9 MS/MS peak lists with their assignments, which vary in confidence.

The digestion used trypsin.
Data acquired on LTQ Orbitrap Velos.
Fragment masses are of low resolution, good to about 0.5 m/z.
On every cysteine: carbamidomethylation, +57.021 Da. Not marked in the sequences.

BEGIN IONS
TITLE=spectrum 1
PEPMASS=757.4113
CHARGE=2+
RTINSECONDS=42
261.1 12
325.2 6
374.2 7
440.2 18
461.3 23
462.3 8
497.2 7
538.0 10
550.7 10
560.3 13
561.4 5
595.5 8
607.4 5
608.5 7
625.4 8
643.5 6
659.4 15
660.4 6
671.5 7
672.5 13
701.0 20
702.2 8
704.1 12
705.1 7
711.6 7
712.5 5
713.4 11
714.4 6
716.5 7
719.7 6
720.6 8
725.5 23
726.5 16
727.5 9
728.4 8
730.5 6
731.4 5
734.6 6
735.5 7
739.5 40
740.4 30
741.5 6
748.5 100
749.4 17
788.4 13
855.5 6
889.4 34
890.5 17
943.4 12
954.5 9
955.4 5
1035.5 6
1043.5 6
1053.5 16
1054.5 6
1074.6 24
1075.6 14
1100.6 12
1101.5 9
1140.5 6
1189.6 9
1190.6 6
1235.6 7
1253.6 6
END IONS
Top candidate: none found
Precursor neutral mass: 1512.808 Da

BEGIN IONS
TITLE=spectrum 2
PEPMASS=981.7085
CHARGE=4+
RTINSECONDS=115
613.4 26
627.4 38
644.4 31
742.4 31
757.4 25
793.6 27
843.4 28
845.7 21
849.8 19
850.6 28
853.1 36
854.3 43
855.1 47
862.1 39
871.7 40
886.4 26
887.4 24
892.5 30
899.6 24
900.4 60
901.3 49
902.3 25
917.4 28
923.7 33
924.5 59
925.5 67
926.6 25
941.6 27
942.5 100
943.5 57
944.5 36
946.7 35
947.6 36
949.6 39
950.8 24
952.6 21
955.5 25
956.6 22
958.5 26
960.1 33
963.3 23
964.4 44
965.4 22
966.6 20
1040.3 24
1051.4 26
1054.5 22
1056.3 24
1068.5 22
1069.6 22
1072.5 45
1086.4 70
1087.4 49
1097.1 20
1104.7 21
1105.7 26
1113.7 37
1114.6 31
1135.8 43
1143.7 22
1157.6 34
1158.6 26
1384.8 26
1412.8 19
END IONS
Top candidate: GTFPQLNLAPVNFDALFM(ox)NYLQQQAGEGTEE(me)HQDA
Estimated confidence: doubtful
Runners-up: GTFPQLNLAPVNFDALFM(ox)NYLQQQAGEGTE(me)EHQDA, doubtful; GTFPQLNLAPVNFDALFM(ox)NYLQQQAGEGTEEHQD(me)A, doubtful
The site of the modification is ambiguous.
Precursor neutral mass: 3922.805 Da
Assigned peaks (first sequence):
mz,ion
613.4,y5
644.4,b6
742.4,y6
843.4,y7
900.4,y8
923.7,b17²⁺
924.5,b9-H2O
925.5,b9-NH3
926.6,b9-NH3+i
942.5,b9
943.5,b9+i
1040.3,y18²⁺
1068.5,y10-H2O
1086.4,y10
1087.4,y10+i
1113.7,y19²⁺
1135.8,b20²⁺
1157.6,y11
1158.6,y11+i

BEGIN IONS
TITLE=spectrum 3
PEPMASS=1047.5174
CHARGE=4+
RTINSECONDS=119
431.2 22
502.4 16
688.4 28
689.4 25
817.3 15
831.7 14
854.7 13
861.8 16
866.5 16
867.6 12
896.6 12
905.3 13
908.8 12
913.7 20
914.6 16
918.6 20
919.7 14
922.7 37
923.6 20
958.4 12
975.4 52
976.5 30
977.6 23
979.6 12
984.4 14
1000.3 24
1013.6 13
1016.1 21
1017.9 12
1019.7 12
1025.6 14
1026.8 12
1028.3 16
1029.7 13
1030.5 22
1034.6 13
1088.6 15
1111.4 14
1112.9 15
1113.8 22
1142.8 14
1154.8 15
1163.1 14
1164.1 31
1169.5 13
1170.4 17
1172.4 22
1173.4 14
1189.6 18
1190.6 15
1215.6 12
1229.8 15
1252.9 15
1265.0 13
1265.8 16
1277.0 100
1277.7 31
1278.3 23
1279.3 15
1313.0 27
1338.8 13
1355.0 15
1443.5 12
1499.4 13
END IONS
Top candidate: YADADLN(deam)DVTLHSEVSLPFDLLVNQNLTLGTEWAQQR
Estimated confidence: doubtful
Runners-up: YADADLNDVTLHSEVSLPFDLLVNQNLTLGTEWAQQR picked at isotope +1, doubtful; YADADLNDVTLHSEVSLPFDLLVN(deam)QNLTLGTEWAQQR, doubtful
Precursor neutral mass: 4186.040 Da
Assigned peaks (first sequence):
mz,ion
431.2,y3
502.4,y4
688.4,y5
817.3,y6
866.5,b16²⁺
918.6,y7
919.7,y7+i
922.7,b17²⁺
958.4,y8-NH3
975.4,y8
976.5,y8+i
1088.6,y9
1172.4,y20²⁺
1189.6,y10
1190.6,y10+i
1215.6,b22²⁺
1443.5,b26²⁺

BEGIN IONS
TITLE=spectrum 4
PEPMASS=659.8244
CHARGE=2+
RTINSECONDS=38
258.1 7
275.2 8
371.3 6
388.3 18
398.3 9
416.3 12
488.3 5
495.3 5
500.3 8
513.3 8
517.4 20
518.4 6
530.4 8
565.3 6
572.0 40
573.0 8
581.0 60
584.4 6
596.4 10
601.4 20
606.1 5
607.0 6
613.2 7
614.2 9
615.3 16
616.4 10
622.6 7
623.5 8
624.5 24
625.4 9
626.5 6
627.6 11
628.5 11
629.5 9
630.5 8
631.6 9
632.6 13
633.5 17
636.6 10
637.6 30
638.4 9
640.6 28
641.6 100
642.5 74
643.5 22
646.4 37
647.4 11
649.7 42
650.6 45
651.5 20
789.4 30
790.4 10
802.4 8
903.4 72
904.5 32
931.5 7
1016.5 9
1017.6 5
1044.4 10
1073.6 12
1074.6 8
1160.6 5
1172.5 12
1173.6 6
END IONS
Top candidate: ASSGLNE(me)EEIQK
Estimated confidence: fairly confident
Precursor neutral mass: 1317.634 Da; Order not fixed by the main ion series: none
Assigned peaks:
mz,ion
258.1,y2-NH3
371.3,y3-NH3
388.3,y3
398.3,b5-H2O
416.3,b5
500.3,y4-NH3
513.3,b6-NH3
517.4,y4
518.4,y4+i
530.4,b6
572.0,y10-H2O²⁺
581.0,y10²⁺
624.5,y11²⁺
646.4,y5
647.4,y5+i
650.6,p-H2O²⁺
789.4,y6
790.4,y6+i
802.4,b8
903.4,y7
904.5,y7+i
931.5,b9
1016.5,y8
1017.6,y8+i
1044.4,b10
1073.6,y9
1074.6,y9+i
1160.6,y10
1172.5,b11
1173.6,b11+i

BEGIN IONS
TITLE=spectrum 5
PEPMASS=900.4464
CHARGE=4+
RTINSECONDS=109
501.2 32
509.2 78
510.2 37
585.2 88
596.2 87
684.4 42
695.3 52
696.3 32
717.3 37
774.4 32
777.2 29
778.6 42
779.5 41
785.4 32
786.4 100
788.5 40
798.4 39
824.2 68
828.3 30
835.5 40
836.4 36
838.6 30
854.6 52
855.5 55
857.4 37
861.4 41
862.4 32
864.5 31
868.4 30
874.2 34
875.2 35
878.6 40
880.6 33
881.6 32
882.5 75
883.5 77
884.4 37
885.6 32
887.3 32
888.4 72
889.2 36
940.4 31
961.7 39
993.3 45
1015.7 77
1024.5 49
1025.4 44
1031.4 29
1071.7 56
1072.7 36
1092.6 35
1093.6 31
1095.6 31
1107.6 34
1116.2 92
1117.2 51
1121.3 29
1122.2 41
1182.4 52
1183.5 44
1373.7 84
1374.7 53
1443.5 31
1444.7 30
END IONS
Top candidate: FNLPIPTATGGATQSGYLTLNLPEMWEVSGYNR picked at isotope +1
Estimated confidence: fairly confident
Precursor neutral mass: 3597.756 Da (M+1 peak); Order not fixed by the main ion series: F1-I5, P6-S15, G16-Y17, L18-L22, P23-W26, G30-R33
Assigned peaks:
mz,ion
509.2,y4
585.2,b5
596.2,y5
695.3,y6
824.2,y7
838.6,b17²⁺
854.6,b8 or y14²⁺
961.7,y16²⁺
1071.7,y18²⁺
1116.2,b22²⁺

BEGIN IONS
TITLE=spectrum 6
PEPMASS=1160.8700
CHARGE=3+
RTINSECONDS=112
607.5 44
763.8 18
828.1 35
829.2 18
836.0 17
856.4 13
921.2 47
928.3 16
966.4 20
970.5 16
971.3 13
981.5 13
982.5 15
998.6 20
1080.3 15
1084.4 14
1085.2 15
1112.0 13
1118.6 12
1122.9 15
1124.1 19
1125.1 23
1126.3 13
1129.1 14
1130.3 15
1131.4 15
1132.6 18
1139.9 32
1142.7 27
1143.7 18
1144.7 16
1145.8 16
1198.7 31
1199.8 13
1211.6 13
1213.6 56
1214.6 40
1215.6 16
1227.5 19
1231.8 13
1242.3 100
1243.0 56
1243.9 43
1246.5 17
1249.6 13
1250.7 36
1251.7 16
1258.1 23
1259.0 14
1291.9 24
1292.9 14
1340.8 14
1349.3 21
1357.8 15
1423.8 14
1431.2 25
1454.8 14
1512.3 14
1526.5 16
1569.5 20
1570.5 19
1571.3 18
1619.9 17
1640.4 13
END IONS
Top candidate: DQVDYM(diox)DVSTQQVVSVGASLIPFLEHDDANR
Estimated confidence: tentative
Precursor neutral mass: 3479.588 Da
Assigned peaks:
mz,ion
607.5,y10²⁺
828.1,y15²⁺
856.4,y7
921.2,y17²⁺
970.5,y18²⁺ or a8
1084.4,y20²⁺
1085.2,b9
1198.7,y22²⁺
1213.6,y10
1214.6,y10+i
1242.3,y23²⁺
1291.9,y24²⁺
1349.3,y25²⁺
1512.3,y27²⁺

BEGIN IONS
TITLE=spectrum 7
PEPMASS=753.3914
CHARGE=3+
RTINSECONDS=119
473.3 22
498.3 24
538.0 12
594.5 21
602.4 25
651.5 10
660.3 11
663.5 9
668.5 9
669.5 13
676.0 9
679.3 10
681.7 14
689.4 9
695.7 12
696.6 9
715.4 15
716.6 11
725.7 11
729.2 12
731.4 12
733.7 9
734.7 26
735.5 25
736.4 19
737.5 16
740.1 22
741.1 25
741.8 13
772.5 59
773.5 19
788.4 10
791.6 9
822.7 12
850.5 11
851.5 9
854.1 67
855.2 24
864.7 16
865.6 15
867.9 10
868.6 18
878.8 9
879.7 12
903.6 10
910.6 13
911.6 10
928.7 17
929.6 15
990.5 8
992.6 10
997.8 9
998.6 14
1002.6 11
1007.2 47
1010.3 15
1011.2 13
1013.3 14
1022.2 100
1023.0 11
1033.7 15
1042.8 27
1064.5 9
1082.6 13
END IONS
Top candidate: NTPVSE(me)LITLGESMGLENLAR
Estimated confidence: doubtful
Precursor neutral mass: 2257.152 Da
Assigned peaks:
mz,ion
473.3,y4
602.4,y5
715.4,y6
772.5,y7
773.5,y7+i
850.5,b8-H2O
868.6,b8
903.6,y8
990.5,y9
1007.2,b19²⁺
1022.2,y19²⁺
1042.8,b20²⁺
1082.6,b10

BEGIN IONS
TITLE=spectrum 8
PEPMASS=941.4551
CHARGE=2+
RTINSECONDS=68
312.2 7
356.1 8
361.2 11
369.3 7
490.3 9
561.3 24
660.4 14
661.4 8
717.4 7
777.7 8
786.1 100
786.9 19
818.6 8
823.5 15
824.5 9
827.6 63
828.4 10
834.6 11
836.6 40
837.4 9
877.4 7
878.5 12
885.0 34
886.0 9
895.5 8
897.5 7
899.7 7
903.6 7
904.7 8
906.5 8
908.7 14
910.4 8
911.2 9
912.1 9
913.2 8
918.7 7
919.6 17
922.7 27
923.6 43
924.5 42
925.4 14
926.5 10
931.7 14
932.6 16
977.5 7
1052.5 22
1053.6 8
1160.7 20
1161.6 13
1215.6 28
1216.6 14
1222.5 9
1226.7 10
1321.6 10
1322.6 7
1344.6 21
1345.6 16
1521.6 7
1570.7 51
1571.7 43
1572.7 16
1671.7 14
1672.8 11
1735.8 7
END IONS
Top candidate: LPTPEEYQTYVAQ(deam)VDK
Estimated confidence: confident
Precursor neutral mass: 1880.896 Da; Order not fixed by the main ion series: P4-E5, Q8-T9, V14-D15
Assigned peaks:
mz,ion
312.2,b3
361.2,y3
490.3,y4
561.3,y5
660.4,y6
661.4,y6+i
786.1,y13²⁺
823.5,y7
824.5,y7+i
827.6,y14-H2O²⁺
836.6,y14²⁺
885.0,y15²⁺
906.5,y8-H2O
932.6,p-H2O²⁺
1052.5,y9
1053.6,y9+i
1215.6,y10
1216.6,y10+i
1222.5,b10
1321.6,b11
1322.6,b11+i
1344.6,y11
1345.6,y11+i
1521.6,b13
1570.7,y13
1571.7,y13+i
1671.7,y14
1672.8,y14+i
1735.8,b15

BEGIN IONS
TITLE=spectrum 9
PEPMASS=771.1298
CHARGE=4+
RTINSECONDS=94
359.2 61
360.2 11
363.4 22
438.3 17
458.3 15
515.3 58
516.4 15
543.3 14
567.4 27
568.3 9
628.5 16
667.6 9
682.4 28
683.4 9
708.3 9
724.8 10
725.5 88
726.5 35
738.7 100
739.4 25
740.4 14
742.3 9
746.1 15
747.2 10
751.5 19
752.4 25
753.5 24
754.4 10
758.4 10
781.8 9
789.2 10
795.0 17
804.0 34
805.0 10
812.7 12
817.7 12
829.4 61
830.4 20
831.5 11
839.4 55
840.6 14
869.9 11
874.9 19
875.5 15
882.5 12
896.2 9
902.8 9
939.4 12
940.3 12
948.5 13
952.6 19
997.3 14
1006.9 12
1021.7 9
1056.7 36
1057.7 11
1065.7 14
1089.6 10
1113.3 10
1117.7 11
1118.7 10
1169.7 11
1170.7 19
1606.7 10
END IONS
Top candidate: INPIEDM(ox)PYDEN(deam)GTPVDIVLNPLGVPSR
Estimated confidence: fairly confident
Precursor neutral mass: 3080.490 Da; Order not fixed by the main ion series: I1-I4, P8-Y9, D10-E11, P15-V19, P26-R28
Assigned peaks:
mz,ion
359.2,y3
360.2,y3+i
363.4,y7²⁺
438.3,b4
458.3,y4
515.3,y5
516.4,y5+i
567.4,b5
568.3,b5+i
628.5,y6
682.4,b6
683.4,b6+i
725.5,y7
726.5,y7+i
738.7,y14²⁺
789.2,y15²⁺
795.0,b14-H2O²⁺
804.0,b14²⁺
817.7,y16²⁺
829.4,b7
830.4,b7+i
839.4,y8
875.5,y17²⁺
952.6,y9
997.3,y19²⁺
1056.7,b19-H2O²⁺
1065.7,b19²⁺
1089.6,b9
1113.3,b20-H2O²⁺
1606.7,b14